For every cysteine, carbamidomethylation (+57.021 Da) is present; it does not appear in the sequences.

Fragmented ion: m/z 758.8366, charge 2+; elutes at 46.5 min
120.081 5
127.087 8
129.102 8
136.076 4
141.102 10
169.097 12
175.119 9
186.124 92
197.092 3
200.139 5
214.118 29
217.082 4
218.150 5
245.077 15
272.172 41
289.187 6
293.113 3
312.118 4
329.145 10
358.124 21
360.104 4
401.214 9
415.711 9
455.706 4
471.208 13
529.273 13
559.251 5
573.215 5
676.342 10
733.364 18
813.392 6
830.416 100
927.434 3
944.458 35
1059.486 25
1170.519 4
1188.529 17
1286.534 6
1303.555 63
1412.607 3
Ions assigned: 120.08: imm F | 175.12: y(1) | 186.12: a(2) | 197.09: b(2)-NH3 | 214.12: b(2) | 217.08: int. DE-CO | 245.08: int. DE | 272.17: y(2) | 312.12: b(3)-NH3 | 329.15: b(3) | 360.10: int. DED | 401.21: y(3) | 415.71: y(7)++ | 529.27: y(4) | 559.25: int. PGFQE | 573.22: b(5) | 676.34: y(5) | 733.36: y(6) | 813.39: y(7)-NH3 | 830.42: y(7) | 927.43: y(8)-NH3 | 944.46: y(8) | 1059.49: y(9) | 1170.52: y(10)-H2O | 1188.53: y(10) | 1286.53: y(11)-NH3 | 1303.56: y(11)
Putative peptide: NVDEDNPGFQEPR
Reliability: 99%
Modified residues: none
Calculated monoisotopic mass: 1515.6590 Da
Bond coverage: 11 of 12
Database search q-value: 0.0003
Protein: Rhodopsin kinase GRK1 (GRK1, P28327)
Protein positions: 278-290
Taxon: Bos taurus

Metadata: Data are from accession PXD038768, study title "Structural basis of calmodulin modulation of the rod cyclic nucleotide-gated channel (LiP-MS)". Organism: Bos taurus. Sample conditions: material: rod outer segment membranes. For digestion, trypsin was used. Fragmentation by HCD; spectra measured on Orbitrap Exploris 480.